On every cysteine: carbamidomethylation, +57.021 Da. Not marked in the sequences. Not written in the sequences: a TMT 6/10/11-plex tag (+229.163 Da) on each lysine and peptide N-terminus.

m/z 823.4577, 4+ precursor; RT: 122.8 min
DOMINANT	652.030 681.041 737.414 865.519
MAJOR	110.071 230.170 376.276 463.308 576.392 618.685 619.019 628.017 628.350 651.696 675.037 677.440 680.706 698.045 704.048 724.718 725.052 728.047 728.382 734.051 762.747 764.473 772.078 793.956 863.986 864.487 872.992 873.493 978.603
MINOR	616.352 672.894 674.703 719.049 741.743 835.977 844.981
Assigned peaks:
376.276  y1 +K
463.308  y2 +S
576.392  y3 +L
677.440  y4 +T
764.473  y5 +S
865.519  y6 +T
978.603  y7 +I
616.352  b7++
672.894  b8++ +L
737.414  b9++ +E
793.956  b10++ +L
872.992  b12++ +TG
628.017  b13+++ +H
651.696  b14+++ +A
680.706  b15+++ +S
734.051  b16+++ +C
863.986  b12-H2O++
110.071  Imm-H
230.170  cleaved tag
628.350  b13+++ isotope
652.030  b14+++ isotope
681.041  b15+++ isotope
864.487  b12-H2O++ isotope
873.493  b12++ isotope
Assignment: VKEEGTELELTGHASCIITSTLSK (firm)
Modifications: only the fixed ones
Elemental formula: C134[13C]12H247N32[15N]3O47S
Monoisotopic mass: 3289.8048 Da
Share of listed intensity explained: 67%
Bond coverage: 16 of 23
Protein match: Pregnancy zone protein-like (PZP, A0ABI7YCX2)
Order not fixed by the main ion series: V1-E7, T11-G12

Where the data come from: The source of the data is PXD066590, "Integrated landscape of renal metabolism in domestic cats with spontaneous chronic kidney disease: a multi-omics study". Organism of origin: Felis catus. The sample: material: kidney medulla. Proteins were proteolysed with trypsin. Instrument: Orbitrap Fusion Lumos.